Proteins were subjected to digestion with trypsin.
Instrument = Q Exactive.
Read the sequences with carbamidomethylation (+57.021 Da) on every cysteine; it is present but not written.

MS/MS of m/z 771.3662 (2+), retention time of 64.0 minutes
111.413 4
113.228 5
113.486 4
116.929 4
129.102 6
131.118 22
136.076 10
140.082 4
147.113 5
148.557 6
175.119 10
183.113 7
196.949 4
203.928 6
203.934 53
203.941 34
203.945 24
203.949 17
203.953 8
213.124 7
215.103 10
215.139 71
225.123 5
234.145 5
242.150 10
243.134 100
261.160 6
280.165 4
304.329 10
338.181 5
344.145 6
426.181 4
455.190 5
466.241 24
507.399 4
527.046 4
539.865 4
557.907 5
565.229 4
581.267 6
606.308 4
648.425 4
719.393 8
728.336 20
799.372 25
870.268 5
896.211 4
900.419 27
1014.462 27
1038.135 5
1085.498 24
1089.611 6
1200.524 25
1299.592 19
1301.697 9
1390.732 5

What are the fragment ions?
136.08  imm. Y
175.12  y1
215.10  internal VD
215.14  a2
225.12  b2-H2O
243.13  b2
338.18  y2
344.15  internal EVD
466.24  y3
581.27  y4
728.34  y5
799.37  y6
900.42  y7
1014.46  y8
1085.50  y9
1200.52  y10
1299.59  y11

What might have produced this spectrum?
LEVDANTAFDQYR
Confidence: 0.99

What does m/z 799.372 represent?
You are looking at y6 at m/z 799.372, which corresponds to the last 6 residues (AFDQYR), charge 1+.